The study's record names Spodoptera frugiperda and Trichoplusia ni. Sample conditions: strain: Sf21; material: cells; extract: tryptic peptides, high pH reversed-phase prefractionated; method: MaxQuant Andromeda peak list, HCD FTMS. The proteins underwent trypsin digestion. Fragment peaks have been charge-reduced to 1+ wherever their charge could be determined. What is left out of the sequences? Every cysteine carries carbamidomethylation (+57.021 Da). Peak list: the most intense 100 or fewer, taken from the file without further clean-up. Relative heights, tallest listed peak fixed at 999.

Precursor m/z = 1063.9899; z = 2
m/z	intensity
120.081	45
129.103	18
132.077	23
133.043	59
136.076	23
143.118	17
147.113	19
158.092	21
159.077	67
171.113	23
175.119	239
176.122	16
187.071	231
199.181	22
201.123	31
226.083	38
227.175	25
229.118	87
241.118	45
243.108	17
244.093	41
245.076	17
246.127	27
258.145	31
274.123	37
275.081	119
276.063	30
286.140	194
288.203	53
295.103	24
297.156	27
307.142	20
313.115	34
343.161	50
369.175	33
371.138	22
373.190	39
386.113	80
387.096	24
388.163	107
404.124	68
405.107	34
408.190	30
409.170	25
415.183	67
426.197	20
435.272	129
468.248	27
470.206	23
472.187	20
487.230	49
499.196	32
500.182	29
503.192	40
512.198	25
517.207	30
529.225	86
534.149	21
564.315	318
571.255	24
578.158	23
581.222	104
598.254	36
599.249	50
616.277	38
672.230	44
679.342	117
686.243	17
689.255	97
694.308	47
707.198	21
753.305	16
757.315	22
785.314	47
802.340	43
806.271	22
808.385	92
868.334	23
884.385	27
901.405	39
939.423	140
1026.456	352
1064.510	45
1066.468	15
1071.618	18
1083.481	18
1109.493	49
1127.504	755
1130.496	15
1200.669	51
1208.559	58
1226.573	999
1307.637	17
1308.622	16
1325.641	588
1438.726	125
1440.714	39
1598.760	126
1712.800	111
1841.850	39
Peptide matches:
* DAVENCLVVTSMEDEFIR [99%]
Modified residues: only the fixed ones
Molecular formula: C89H143N23O33S2
Calculated mass: 2125.9660 Da
Mass error: -0.4 ppm
Bond coverage: 16 of 17
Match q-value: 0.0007
Assignments: 175.119 y(1), 288.203 y(2), 435.272 y(3), 564.315 y(4), 679.342 y(5), 808.385 y(6), 939.423 y(7), 1026.456 y(8), 1127.504 y(9), 1226.573 y(10), 1325.641 y(11), 1438.726 y(12), 1598.760 y(13), 1712.800 y(14), 1841.850 y(15), 187.071 b(2), 286.140 b(3), 415.183 b(4), 529.225 b(5), 689.255 b(6), 802.340 b(7), 901.405 b(8), 158.092 y(1)-NH3, 1109.493 y(9)-H2O, 1208.559 y(10)-H2O, 1307.637 y(11)-H2O, 1308.622 y(11)-NH3, 512.198 b(5)-NH3, 672.230 b(6)-NH3, 785.314 b(7)-NH3, 884.385 b(8)-NH3, 159.077 a(2), 258.145 a(3), 143.118 int AV-CO, 171.113 int AV, 201.123 int VT, 226.083 int EN-H2O, 229.118 int VE, 244.093 int EN, 245.076 int ED, 246.127 int CL-CO, 274.123 int CL, 275.081 int NC, 343.161 int VEN, 373.190 int CLV, 386.113 int ENC-H2O, 388.163 int NCL, 404.124 int ENC, 487.230 int NCLV, 503.192 int VENC, 517.207 int ENCL, 120.081 imm F, 133.043 imm C(cam), 176.122 y(1) M+1